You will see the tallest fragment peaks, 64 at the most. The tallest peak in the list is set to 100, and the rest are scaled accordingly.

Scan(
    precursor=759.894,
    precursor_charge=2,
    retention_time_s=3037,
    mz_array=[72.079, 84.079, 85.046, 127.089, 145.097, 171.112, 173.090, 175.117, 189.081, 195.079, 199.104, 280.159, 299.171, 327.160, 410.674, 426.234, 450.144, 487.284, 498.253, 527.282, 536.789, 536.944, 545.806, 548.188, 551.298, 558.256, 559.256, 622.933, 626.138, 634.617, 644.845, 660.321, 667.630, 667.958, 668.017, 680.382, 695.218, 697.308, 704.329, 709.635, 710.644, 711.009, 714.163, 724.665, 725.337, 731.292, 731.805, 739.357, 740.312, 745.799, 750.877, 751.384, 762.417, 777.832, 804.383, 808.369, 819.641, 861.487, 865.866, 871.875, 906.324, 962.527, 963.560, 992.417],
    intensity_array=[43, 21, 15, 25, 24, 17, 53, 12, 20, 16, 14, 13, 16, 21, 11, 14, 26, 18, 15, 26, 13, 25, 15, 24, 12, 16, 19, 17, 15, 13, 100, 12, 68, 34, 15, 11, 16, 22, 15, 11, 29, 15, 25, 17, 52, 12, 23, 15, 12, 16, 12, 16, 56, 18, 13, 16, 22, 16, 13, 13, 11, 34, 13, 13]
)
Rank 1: TEPTQTVPVEVYR, high
Modifications: none | Theoretical neutral mass: 1517.7726 Da | Taxon: Haloferax mediterranei | Measured neutral mass: 1517.773 Da | Stretches of unproven order: T1-E2, P3-T4, P8-Y12
Assigned peaks:
- 175.117: y1
- 762.417: y6
- 861.487: y7
- 962.527: y8
- 545.806: y9²⁺
- 644.845: y11²⁺
- 536.789: y9-H2O²⁺
- 739.357: b7-H2O
- 750.877: prec-H2O²⁺
- 751.384: prec-NH3²⁺
- 426.234: QTVP internal
- 527.282: PTQTV internal
- 72.079: Imm-V

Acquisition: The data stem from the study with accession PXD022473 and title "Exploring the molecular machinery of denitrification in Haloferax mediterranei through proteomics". Material from Haloferax mediterranei ATCC 33500 was analysed. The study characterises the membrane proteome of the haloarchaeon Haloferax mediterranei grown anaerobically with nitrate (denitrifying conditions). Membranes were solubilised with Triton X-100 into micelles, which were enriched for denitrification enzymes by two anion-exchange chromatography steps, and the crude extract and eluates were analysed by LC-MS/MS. Peptides were produced with trypsin as the protease. Peptide fragmentation: CID.